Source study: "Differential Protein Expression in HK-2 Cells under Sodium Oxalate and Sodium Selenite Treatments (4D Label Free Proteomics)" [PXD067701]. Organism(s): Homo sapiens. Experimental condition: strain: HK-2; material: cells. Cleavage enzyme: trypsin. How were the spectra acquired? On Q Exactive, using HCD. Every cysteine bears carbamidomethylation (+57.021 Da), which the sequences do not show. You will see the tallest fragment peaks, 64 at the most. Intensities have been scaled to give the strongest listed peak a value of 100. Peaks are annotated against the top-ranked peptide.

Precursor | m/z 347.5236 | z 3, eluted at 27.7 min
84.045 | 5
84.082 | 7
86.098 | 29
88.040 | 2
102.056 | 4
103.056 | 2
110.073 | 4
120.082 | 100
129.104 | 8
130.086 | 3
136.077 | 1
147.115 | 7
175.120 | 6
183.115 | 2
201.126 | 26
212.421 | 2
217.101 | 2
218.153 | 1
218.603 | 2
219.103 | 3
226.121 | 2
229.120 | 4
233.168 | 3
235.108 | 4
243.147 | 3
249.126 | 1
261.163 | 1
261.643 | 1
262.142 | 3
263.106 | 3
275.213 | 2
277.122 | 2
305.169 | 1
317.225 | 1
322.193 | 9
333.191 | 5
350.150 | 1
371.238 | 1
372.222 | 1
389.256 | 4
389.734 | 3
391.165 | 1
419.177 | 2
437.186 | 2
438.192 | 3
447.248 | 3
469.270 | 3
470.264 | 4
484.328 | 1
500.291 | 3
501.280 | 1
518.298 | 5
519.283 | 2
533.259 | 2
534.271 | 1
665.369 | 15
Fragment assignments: 147.115: y1; 275.213: y2; 389.256: y3; 518.298: y4; 665.369: y5; 333.191: y5++; 389.734: y6++; 447.248: y7++; 263.106: b2; 129.104: y1-H2O; 130.086: y1-NH3; 500.291: y4-H2O; 501.280: y4-NH3; 235.108: a2; 201.126: int. DL-CO; 229.120: int. DL; 233.168: int. LF-CO; 243.147: int. NK; 249.126: int. FE-CO; 261.163: int. LF; 277.122: int. FE; 391.165: int. FEN; 84.045: imm E-H2O; 84.082: imm K-NH3; 86.098: imm L/I; 88.040: imm D; 102.056: imm E; 120.082: imm F
Top hit: FDLFENKK
Assignment confidence: 99%
Chemical formula: C49H73N11O14
Calculated mass: 1039.5338 Da
Explained intensity: 79%
Bonds covered: 7 of 7
Observed mass: 1039.549 Da
Stretches of unproven order: none